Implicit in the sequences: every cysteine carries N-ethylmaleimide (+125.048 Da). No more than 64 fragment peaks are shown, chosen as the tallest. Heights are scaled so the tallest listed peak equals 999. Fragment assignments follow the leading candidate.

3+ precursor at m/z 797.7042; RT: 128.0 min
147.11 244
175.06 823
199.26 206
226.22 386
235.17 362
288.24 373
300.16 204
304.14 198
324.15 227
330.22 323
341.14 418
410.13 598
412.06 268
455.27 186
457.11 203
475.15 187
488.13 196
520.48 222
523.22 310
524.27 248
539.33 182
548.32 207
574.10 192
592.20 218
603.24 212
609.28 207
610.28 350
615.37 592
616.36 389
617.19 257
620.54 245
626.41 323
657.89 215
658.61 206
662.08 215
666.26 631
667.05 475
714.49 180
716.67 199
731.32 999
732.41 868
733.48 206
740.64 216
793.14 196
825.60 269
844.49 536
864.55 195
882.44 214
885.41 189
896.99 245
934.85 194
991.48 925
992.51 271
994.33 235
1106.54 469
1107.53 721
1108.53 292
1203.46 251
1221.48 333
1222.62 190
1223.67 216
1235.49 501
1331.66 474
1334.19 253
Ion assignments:
175.06: y1
235.17: a2
288.24: y2
410.13: b3
523.22: b4
592.20: b5-H2O
603.24: y4
610.28: b5
666.26: y10^2
731.32: y5
844.49: y6
882.44: y14-H2O^2
934.85: y15^2
991.48: y7
992.51: y7 isotope
1106.54: y8
1331.66: y10
Ranked matches:
#1 DFM(ox)LSFSTDPQDFIQEWLR (confidence 0.99)
Modifications: oxidation on M3
Molecular formula: C109H155N25O34S
Calculated monoisotopic mass: 2390.0889 Da
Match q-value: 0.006
Taxon: Homo sapiens
Precursor neutral mass: 2390.091 Da

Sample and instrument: The study's record names Homo sapiens and Mus musculus. Sample details: extract: in-gel tryptic digest. The digest was prepared with trypsin. The fragmentation method was HCD, and the measurements were made on Orbitrap Fusion Lumos. MS2 resolution: low (0.5 m/z tolerance).